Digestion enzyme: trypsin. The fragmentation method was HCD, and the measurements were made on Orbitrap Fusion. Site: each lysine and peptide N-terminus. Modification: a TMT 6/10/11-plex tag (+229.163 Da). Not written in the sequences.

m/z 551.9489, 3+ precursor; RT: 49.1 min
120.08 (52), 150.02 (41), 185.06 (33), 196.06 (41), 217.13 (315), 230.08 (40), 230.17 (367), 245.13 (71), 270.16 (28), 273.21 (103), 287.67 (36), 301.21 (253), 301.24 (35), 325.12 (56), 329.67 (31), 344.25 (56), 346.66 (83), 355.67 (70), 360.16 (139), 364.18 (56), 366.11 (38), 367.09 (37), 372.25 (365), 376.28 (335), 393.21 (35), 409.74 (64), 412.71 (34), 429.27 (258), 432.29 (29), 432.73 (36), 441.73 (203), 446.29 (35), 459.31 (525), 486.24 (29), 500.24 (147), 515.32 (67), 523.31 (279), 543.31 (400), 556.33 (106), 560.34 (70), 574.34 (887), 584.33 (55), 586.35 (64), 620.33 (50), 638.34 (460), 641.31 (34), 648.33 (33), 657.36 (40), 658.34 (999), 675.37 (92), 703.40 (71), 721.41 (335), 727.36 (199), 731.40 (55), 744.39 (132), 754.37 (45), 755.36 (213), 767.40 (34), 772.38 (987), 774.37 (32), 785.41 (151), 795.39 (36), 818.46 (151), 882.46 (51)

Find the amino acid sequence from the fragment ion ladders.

The 3+ precursor at m/z 551.9489 corresponds to a neutral mass of 1652.825 Da.

The y series goes from the C-terminus, and its starting value is water plus a proton (19.018):
y1 376.28: +357.26 = K(+229.16)
y2 523.31: +147.03 = M(+15.99)
y3 638.34: +115.03 = D
y4 785.41: +147.07 = F
y5 882.46: +97.05 = P
Subtract the last y ion from the whole peptide (MH+): 771.37 = a gap, left open

b-ion series, N-terminus onward, starting at 1.007 (a proton):
b1 301.21: +300.20 = A with the terminal +229.16
b2 372.25: +71.04 = A
b3 429.27: +57.02 = G
b4 543.31: +114.04 = N
b5 658.34: +115.03 = D
b6 772.38: +114.04 = N

Sequence matched: AAGNDNPFDM[Oxidation]K (theoretical mass 1652.823 Da).

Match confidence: confident
Peak identities:
120.08,immonium F
217.13,internal PF-28
230.08,internal ND
230.17,whole tag
245.13,internal PF
273.21,a1
301.21,b1
344.25,a2
360.16,internal PFD
372.25,b2
376.28,y1
393.21,y4^2+
409.74,y5-64^2+
429.27,b3
432.73,y5-18^2+
441.73,y5^2+
459.31,y2-64
515.32,a4
523.31,y2
543.31,b4
574.34,y3-64
620.33,y3-18
638.34,y3
641.31,b5-17
658.34,b5
721.41,y4-64
744.39,a6
754.37,b6-18
755.36,b6-17
767.40,y4-18
772.38,b6
785.41,y4
818.46,y5-64
882.46,y5